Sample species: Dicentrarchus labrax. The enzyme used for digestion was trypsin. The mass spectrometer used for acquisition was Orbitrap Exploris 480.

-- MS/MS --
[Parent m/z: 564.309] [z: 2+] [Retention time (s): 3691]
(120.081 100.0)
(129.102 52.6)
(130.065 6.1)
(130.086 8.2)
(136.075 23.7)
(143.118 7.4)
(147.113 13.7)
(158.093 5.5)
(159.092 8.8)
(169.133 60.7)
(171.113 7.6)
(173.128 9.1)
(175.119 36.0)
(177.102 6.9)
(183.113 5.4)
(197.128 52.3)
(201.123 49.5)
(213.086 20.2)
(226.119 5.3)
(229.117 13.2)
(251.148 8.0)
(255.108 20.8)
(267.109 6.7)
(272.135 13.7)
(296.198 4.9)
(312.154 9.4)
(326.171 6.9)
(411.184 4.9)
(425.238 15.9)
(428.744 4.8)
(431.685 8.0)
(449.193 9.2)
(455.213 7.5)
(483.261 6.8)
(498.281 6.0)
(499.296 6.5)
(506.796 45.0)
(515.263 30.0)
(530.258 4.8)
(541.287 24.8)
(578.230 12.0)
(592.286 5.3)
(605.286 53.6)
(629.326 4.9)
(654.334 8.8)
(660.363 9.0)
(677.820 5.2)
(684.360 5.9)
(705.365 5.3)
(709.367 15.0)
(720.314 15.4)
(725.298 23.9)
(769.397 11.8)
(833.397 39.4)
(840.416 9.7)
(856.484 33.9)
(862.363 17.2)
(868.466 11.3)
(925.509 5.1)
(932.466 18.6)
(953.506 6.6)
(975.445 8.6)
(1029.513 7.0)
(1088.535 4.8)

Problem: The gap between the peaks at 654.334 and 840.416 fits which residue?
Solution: The residue matching the gap of 186.082 is tryptophan (W), residue mass 186.079.

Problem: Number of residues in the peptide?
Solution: It contains 8 residues.

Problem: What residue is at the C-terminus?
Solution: R, arginine.

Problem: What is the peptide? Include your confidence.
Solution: DRPVWWIR
Conf.: secure, 99%

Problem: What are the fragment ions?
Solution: y1-NH3 158.093 | imm W 159.092 | y1 175.119 | b4-NH3 2+ 226.119 | b2-NH3 255.108 | b2 272.135 | y6 2+ 428.744 | y7-NH3 2+ 498.281 | y7 2+ 506.796 | b5 654.334 | y4 660.363 | b6 840.416 | y6 856.484 | a7 925.509 | b7 953.506
Apparently also in the isolation window: VPVLDPM(+15.99)WR [z=2] - b2 197.128 | b3 296.198 | y4 605.286 | y5 720.314 | y6 833.397 | y7 932.466 | y8 1029.513